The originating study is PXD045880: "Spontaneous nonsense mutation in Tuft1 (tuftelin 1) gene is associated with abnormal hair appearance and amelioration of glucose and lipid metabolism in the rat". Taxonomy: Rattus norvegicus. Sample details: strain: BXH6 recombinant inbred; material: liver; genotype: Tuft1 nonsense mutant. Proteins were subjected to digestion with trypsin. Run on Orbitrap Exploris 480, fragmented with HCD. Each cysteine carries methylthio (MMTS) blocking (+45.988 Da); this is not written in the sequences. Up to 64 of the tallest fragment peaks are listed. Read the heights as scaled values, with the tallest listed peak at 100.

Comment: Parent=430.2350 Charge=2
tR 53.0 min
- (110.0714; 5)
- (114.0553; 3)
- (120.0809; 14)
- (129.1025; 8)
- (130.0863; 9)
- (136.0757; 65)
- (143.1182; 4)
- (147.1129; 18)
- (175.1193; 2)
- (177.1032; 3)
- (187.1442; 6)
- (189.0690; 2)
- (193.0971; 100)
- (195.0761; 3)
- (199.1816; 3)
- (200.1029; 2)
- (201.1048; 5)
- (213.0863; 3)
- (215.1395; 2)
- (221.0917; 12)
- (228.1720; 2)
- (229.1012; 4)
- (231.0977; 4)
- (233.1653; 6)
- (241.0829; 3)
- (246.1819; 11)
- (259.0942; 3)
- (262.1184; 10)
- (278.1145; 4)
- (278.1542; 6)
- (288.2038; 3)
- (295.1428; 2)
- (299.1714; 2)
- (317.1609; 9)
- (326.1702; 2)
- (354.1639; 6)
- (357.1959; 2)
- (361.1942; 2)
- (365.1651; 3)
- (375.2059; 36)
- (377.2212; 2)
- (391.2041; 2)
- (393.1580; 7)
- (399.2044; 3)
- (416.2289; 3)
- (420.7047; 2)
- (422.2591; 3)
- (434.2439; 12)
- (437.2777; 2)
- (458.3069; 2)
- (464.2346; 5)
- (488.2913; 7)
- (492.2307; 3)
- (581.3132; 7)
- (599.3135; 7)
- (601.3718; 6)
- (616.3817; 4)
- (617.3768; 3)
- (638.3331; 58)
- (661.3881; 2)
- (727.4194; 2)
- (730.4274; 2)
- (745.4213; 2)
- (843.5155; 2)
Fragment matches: [(147.1129, "y1"), (278.1542, "y2"), (375.2059, "y3"), (488.2913, "y4"), (601.3718, "y5"), (730.4274, "y6"), (259.0942, "b2"), (129.1025, "y1-H2O"), (130.0863, "y1-NH3"), (357.1959, "y6-NH3++"), (241.0829, "b2-H2O"), (354.1639, "b3-H2O"), (231.0977, "a2")]
Top hit: EELLPMK
ID confidence: confident
Modified residues: none | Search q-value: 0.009 | Observed mass: 858.455 Da | Order not fixed by the main ion series: none